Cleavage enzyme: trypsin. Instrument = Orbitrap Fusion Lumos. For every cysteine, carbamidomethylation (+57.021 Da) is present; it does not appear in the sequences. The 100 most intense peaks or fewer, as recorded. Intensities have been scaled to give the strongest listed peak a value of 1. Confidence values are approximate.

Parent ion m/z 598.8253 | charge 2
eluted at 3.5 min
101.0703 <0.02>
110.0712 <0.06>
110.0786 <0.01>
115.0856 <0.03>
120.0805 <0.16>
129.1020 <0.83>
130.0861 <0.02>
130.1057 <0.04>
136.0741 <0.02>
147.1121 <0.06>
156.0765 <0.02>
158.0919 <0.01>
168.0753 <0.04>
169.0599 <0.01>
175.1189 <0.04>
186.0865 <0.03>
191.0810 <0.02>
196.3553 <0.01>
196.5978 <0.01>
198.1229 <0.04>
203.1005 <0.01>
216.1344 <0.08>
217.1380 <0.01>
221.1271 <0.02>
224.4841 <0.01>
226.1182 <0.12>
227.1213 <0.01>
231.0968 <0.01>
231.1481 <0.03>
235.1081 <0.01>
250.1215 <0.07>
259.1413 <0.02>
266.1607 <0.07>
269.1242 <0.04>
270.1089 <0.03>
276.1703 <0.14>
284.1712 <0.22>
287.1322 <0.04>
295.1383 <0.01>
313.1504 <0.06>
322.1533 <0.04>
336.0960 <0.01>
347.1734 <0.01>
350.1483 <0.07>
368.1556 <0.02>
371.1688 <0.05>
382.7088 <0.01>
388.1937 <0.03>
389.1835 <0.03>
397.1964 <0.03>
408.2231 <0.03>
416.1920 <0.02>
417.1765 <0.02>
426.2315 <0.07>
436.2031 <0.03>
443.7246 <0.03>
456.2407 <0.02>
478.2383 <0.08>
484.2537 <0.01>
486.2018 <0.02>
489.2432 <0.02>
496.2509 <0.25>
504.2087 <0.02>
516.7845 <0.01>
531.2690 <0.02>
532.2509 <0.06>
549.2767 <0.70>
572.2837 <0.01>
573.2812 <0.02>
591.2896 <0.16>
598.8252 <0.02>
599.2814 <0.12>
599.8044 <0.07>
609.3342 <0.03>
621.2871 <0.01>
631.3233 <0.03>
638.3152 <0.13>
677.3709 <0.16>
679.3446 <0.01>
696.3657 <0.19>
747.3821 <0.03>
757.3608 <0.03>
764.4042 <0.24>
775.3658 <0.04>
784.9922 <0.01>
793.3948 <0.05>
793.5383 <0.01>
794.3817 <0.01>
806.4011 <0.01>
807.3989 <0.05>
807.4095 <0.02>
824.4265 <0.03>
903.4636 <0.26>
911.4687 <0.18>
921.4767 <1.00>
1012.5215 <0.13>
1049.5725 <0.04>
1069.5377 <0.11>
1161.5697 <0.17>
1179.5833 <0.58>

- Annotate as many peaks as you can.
  147.11	y1 +K
284.17	y2 +H
496.25	y4 +PD
609.33	y5 +L
696.37	y6 +S
824.43	y7 +Q
921.48	y8 +P
1049.57	y9 +K
276.17	b2 +FK
129.10	y1-H2O
130.09	y1-NH3
266.16	y2-H2O
478.24	y4-H2O
679.34	y6-NH3
807.40	y7-NH3
903.46	y8-H2O
259.14	b2-NH3
484.25	b4-NH3
598.83	prec^2
295.14	internal-PQS-H2O
313.15	internal-PQS
350.15	internal-PDH
426.23	internal-PQSL
638.32	internal-PQSLPD
101.07	imm(Q)
110.07	imm(H)
120.08	imm(F)
130.11	y1-H2O 13C

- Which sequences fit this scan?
  FKPQSLPDHK (99%)

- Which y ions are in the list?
  y1, y2, y4, y5, y6, y7, y8 and y9.